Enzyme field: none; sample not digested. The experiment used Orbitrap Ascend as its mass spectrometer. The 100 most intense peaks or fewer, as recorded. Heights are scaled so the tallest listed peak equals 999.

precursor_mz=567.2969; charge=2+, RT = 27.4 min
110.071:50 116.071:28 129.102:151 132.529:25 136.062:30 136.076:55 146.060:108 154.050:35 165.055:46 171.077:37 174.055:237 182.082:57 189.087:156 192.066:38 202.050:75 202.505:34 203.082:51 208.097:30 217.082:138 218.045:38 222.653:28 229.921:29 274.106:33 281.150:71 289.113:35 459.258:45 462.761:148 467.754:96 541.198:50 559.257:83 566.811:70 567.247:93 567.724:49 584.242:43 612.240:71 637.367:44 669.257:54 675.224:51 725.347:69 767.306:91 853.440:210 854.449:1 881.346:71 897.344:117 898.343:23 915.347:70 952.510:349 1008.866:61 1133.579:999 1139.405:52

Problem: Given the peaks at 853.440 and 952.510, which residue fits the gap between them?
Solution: For a gap of 99.070, the match is valine (V), with residue mass 99.068.

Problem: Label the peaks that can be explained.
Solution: 182.082 y1, 281.150 y2, 459.258 y8²⁺, 217.082 b2, 274.106 b3, 725.347 b7, 853.440 b8, 952.510 b9, 467.754 b9-H2O²⁺, 189.087 a2, 1133.579 prec, 136.076 immonium Y, 854.449 b8 iso1

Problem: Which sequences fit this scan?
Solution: SEGPKPEKVY (secure)

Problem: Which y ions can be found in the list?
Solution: y1, y2 and y8.

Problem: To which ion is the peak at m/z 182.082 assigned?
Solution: The ion at m/z 182.082 is y1, corresponding to the last residue (Y), charge 1+.